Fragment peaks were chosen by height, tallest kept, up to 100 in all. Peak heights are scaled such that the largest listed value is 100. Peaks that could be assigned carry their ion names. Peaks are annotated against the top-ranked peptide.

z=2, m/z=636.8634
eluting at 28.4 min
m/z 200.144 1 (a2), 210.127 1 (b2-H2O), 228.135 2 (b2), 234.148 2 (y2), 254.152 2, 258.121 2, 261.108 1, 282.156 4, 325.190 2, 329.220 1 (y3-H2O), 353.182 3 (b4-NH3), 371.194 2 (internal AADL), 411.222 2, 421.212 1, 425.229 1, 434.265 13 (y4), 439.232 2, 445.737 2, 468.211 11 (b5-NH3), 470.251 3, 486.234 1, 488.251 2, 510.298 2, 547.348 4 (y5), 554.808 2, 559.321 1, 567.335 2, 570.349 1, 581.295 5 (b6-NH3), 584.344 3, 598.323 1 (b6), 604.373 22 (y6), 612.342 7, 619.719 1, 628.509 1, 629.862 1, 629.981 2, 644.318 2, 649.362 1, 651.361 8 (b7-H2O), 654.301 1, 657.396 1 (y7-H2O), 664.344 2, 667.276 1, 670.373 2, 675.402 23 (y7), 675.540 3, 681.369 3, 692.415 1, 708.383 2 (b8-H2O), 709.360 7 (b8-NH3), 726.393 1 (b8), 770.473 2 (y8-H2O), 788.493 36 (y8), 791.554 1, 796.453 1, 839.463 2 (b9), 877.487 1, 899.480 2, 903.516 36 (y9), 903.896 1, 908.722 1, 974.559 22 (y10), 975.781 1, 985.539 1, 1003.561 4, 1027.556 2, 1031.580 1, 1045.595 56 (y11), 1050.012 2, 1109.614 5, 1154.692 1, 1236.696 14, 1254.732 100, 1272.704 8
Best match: QVAADLAGISLSK
Reliability: very high
Modified residues: none
Molecular formula: C55H97N15O19
Intensity explained: 55%
Cleavages seen: 9 of 12
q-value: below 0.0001
Neutral mass: 1271.712 Da
Residues the ladder does not order: Q1-V2, S10-L11, S12-K13

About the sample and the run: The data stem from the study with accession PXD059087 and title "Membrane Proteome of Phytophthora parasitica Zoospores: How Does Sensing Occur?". The sample was sourced from Phytophthora nicotianae. Experimental condition: material: zoospore flagella membrane fraction; time: zoospore stage; medium: V8 liquid medium, then 2% water agar for 7 days, zoospores released in water; extract: membrane-enriched (Mem-PER), SDS-PAGE gel band in-gel tryptic digest. Cleavage enzyme: trypsin. Spectra from timsTOF Pro.